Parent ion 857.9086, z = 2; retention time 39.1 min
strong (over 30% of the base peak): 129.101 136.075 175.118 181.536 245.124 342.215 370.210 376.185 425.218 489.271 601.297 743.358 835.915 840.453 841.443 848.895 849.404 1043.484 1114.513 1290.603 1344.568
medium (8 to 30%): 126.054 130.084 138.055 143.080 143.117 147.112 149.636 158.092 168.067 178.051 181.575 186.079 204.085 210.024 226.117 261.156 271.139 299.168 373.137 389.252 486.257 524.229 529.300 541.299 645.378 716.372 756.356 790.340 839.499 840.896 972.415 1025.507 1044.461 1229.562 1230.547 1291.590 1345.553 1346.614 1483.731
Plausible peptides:
* ITRDDAAICTTEYSR [very strong]
Modified residues: none
Chemical formula: C70H115N21O27S
Mass error: +2.0 ppm
Bond coverage: 8 of 14
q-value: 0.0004
Measured neutral mass: 1713.803 Da
Order not fixed by the main ion series: I1-R3, I8-C9, T10-E12, Y13-S14
Peak assignments: 136.08 -> immonium Y, 143.08 -> int. AA, 158.09 -> y(1)-NH3, 175.12 -> y(1), 245.12 -> y(2)-NH3, 373.14 -> int. DDAA, 425.22 -> y(3), 486.26 -> b(4), 601.30 -> b(5), 743.36 -> b(7), 756.36 -> y(6), 848.90 -> precursor-H2O++, 849.40 -> precursor-NH3++, 1043.48 -> y(9), 1114.51 -> y(10), 1229.56 -> y(11), 1290.60 -> b(12), 1344.57 -> y(12)

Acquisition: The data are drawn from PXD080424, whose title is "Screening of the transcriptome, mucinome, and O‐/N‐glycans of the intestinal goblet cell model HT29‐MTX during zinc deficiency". The sample was prepared from Homo sapiens. Proteolytic enzyme: trypsin. Which instrument and fragmentation? Orbitrap Eclipse and HCD.